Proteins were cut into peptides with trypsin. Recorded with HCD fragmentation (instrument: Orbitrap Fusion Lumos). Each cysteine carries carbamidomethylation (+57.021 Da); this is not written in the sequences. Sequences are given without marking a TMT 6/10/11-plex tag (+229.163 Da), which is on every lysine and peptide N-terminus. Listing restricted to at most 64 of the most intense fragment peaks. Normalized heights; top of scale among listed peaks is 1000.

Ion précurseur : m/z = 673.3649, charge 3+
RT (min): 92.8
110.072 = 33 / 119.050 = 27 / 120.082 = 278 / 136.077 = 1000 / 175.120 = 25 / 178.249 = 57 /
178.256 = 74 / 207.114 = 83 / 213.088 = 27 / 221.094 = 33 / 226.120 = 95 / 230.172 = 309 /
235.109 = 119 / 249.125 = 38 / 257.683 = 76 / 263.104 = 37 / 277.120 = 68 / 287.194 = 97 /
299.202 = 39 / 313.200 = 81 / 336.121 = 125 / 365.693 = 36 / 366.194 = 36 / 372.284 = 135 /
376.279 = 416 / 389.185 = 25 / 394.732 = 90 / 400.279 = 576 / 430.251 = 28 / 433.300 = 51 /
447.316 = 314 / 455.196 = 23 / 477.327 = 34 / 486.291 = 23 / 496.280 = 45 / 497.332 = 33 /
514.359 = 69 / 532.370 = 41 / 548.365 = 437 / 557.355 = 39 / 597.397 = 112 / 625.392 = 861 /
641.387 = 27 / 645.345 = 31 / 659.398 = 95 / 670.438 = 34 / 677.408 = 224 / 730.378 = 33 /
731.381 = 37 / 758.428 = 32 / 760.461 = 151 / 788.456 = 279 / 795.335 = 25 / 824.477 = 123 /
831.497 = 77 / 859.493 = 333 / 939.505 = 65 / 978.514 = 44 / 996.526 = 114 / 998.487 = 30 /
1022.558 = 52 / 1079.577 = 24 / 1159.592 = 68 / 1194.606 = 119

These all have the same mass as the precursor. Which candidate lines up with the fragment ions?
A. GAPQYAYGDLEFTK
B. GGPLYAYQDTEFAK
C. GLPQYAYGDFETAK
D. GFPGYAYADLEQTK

Candidate C.

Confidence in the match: 99%
Assigned peaks:
- 120.08: imm. F
- 136.08: imm. Y
- 207.11: int(YA-CO)
- 221.09: int(YG)
- 226.12: int(PQ)
- 230.17: cleaved tag
- 235.11: int(YA)
- 249.13: int(FE-CO)
- 263.10: int(DF)
- 277.12: int(FE)
- 287.19: b1
- 336.12: int(YGD)
- 372.28: a2
- 376.28: y1
- 389.19: int(PQY)
- 400.28: b2
- 447.32: y2
- 455.20: int(YAYG)
- 497.33: b3
- 548.37: y3
- 597.40: a4
- 625.39: b4
- 659.40: y4-H2O
- 677.41: y4
- 760.46: a5
- 788.46: b5
- 824.48: y5
- 831.50: a6
- 859.49: b6
- 939.51: y6
- 978.51: y7-H2O
- 996.53: y7
- 1022.56: b7
- 1079.58: b8
- 1159.59: y8
- 1194.61: b9